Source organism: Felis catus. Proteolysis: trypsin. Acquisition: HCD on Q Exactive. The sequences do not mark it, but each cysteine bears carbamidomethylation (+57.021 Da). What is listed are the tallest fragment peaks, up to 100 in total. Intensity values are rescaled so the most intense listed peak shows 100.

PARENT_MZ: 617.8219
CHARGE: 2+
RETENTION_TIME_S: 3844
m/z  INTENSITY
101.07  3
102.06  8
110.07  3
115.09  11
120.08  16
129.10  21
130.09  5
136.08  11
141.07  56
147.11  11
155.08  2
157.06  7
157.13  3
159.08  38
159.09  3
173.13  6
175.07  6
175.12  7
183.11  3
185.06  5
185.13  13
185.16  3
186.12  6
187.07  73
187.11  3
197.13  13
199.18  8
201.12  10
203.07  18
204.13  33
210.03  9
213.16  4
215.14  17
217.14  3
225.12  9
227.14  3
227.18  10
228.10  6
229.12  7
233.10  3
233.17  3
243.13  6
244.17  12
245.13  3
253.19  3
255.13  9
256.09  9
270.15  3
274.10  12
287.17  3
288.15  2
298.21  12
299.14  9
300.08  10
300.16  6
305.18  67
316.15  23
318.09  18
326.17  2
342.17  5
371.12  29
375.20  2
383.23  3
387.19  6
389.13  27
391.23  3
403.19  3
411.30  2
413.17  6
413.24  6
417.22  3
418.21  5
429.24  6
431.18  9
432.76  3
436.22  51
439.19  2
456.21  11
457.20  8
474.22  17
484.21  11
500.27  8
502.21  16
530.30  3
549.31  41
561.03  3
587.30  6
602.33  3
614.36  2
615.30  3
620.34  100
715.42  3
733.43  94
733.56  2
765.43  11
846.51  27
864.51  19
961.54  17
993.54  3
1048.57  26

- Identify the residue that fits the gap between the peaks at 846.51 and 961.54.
  The gap comes to 115.03. The residue that fits is aspartate (D), residue mass 115.03.

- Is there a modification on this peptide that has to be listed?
  No, there is none to report.

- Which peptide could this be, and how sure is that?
  ADSDLLALMTGK
Match probability: 99%

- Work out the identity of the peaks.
  147.11 (y1), 204.13 (y2), 305.18 (y3), 436.22 (y4), 549.31 (y5), 620.34 (y6), 733.43 (y7), 846.51 (y8), 961.54 (y9), 1048.57 (y10), 187.07 (b2), 274.10 (b3), 389.13 (b4), 502.21 (b5), 615.30 (b6), 129.10 (y1-18), 130.09 (y1-17), 186.12 (y2-18), 187.11 (y2-17), 287.17 (y3-18), 288.15 (y3-17), 418.21 (y4-18), 602.33 (y6-18), 715.42 (y7-18), 256.09 (b3-18), 371.12 (b4-18), 484.21 (b5-18), 159.08 (a2), 474.22 (a5), 157.13 (int LA-28), 175.07 (int DS-28), 185.06 (int DS-18), 185.13 (int LA), 199.18 (int LL-28), 201.12 (int DL-28), 203.07 (int DS), 217.14 (int LM-28), 227.18 (int LL), 229.12 (int DL), 233.10 (int MT), 245.13 (int LM), 298.21 (int LLA), 300.08 (int DSD-18), 316.15 (int SDL), 318.09 (int DSD), 411.30 (int LLAL), 413.24 (int DLLA), 417.22 (int ALMT), 431.18 (int DSDL)

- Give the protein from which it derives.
  Sterol carrier protein 2 (SCP2, A0ABI7ZBT2), residues 515 to 526.